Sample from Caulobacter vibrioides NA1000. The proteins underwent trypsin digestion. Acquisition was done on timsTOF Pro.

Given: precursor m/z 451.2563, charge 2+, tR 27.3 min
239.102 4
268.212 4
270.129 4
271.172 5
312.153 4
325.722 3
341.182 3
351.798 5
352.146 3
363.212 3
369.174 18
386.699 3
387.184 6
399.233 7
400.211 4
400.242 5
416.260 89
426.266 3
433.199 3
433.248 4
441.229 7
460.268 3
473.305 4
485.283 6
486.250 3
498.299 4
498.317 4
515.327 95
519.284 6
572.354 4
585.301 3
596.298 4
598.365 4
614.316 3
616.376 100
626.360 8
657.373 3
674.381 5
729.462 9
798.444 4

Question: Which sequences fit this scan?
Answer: GDLTVGALR, 0.99

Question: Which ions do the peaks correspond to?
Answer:
  271.172 y2-NH3
  369.174 b4-H2O
  387.184 b4
  399.233 y4-NH3
  416.260 y4
  486.250 b5
  498.299 y5-NH3
  515.327 y5
  596.298 b7-H2O
  598.365 y6-H2O
  614.316 b7
  616.376 y6
  729.462 y7

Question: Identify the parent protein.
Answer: Lipoprotein (CCNA_01657, A0A0H3C8L9), residues 194 to 202.

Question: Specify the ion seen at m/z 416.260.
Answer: The peak at m/z 416.260 belongs to y4, i.e. the last 4 residues (GALR), charge 1+.

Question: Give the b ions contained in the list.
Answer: b4, b5 and b7.